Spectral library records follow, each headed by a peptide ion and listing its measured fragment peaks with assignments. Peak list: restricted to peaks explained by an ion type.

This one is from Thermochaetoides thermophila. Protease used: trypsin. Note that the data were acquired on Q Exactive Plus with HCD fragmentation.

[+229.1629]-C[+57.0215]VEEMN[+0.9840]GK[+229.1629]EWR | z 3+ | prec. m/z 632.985
[452.76, 100] "y_5²⁺"
[993.42, 47] "b_6"
[361.20, 32] "y_2"
[768.87, 31] "b_9²⁺"
[747.35, 25] "b_4"
[230.17, 20] "tag ion"
[618.31, 17] "b_3"
[510.28, 15] "y_6²⁺"
[175.12, 14] "y_1"
[575.80, 12] "y_7²⁺"
[544.33, 12] "int GK[+229.1629]E"
[390.20, 11] "b_1"
[861.91, 10] "b_10²⁺"
[489.27, 10] "b_2"
[878.39, 7] "b_5"
[754.37, 7] "y_10²⁺"
[704.35, 6] "b_8²⁺"
[904.52, 5] "y_5"
[704.84, 5] "y_9²⁺"
[640.32, 4] "y_8²⁺"
[719.36, 4] "a_4"
[159.09, 4] "W immonium"
Reliability: secure, 99%

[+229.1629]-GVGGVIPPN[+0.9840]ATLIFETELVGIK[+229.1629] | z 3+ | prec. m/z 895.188
[712.45, 100] "b_6"
[546.38, 60] "y_3"
[376.27, 32] "y_1"
[645.45, 21] "y_4"
[599.37, 19] "b_5"
[489.36, 16] "y_2"
[482.22, 11] "int PPN[+0.9840]AT"
[758.53, 10] "y_5"
[1175.66, 10] "b_11-H2O"
[1307.75, 7] "b_12 iso1"
[1306.75, 7] "b_12"
[595.31, 7] "int PPN[+0.9840]ATL"
[988.62, 6] "y_7"
[1264.73, 6] "y_9"
[1193.67, 6] "b_11"
[1420.84, 6] "b_13 iso1"
[230.17, 5] "tag ion"
[1419.84, 5] "b_13"
[887.57, 5] "y_6"
[381.18, 4] "int PPN[+0.9840]A"
[1021.59, 4] "b_9"
[1092.63, 4] "b_10"
[571.37, 4] "a_5"
[684.46, 3] "a_6"
[120.08, 3] "F immonium"
[310.14, 3] "int PPN[+0.9840]"
[277.12, 3] "int FE"
Reliability: probable, 95%

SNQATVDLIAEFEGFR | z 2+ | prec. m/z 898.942
[1196.59, 100] "y_10"
[855.40, 96] "y_7"
[1081.56, 62] "y_9"
[1396.71, 60] "y_12"
[968.48, 59] "y_8"
[1295.66, 51] "y_11"
[379.21, 35] "y_3"
[330.14, 34] "b_3"
[655.32, 33] "y_5"
[202.08, 30] "b_2"
[1467.74, 28] "y_13"
[784.36, 25] "y_6"
[313.11, 23] "b_3-NH3"
[401.18, 19] "b_4"
[101.07, 18] "Q immonium"
[175.12, 17] "y_1"
[484.21, 12] "b_5-H2O"
[508.25, 11] "y_4"
[384.15, 11] "b_4-NH3"
[243.11, 10] "int NQ"
[200.10, 10] "int QA"
[583.28, 9] "b_6-H2O"
[120.08, 9] "F immonium"
[316.15, 8] "int TVD"
[185.06, 7] "b_2-NH3"
Reliability: secure, 99%

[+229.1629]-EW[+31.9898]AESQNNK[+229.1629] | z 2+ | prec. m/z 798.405
[230.17, 100] "tag ion"
[1019.53, 65] "y_7"
[789.40, 59] "precursor-H2O²⁺"
[331.22, 41] "a_1"
[359.21, 35] "b_1"
[819.45, 19] "y_5"
[376.28, 17] "y_1"
[948.49, 16] "y_6"
[604.36, 15] "y_3"
[490.32, 10] "y_2"
Reliability: probable, 90%